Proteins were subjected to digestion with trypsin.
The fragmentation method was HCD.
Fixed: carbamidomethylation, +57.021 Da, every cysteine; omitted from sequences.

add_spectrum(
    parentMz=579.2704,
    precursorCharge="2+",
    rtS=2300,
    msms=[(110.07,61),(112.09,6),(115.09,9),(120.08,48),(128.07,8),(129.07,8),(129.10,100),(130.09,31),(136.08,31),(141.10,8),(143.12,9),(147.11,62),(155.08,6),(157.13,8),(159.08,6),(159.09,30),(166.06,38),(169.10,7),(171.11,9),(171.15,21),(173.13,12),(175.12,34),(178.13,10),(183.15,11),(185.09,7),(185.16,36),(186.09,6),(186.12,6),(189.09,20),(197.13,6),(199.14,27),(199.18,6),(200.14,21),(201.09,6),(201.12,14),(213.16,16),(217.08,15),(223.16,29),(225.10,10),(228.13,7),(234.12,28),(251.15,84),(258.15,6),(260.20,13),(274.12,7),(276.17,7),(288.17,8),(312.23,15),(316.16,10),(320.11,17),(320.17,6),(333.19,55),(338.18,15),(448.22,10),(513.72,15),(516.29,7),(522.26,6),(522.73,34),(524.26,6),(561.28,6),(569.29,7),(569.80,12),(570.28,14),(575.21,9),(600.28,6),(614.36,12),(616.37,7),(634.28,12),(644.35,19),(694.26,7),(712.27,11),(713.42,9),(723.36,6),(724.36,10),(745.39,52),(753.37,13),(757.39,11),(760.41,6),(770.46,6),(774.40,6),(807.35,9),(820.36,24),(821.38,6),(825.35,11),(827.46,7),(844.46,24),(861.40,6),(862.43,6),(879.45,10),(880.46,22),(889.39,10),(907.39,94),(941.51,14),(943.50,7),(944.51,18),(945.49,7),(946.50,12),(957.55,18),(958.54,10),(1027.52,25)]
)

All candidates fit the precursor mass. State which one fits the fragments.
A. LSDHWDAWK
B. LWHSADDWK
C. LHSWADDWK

Best fit: C
In terms of matched b and y ions, the counts are 5 for A, 7 for B and 11 for C.

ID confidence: near certain
Annotation: 147.11 is y1, 333.19 is y2, 448.22 is y3, 634.28 is y5, 820.36 is y6, 907.39 is y7, 522.73 is y8^2, 251.15 is b2, 338.18 is b3, 524.26 is b4, 825.35 is b7, 129.10 is y1-H2O, 130.09 is y1-NH3, 316.16 is y2-NH3, 513.72 is y8-H2O^2, 320.17 is b3-H2O, 223.16 is a2, 110.07 is immonium H, 159.09 is immonium W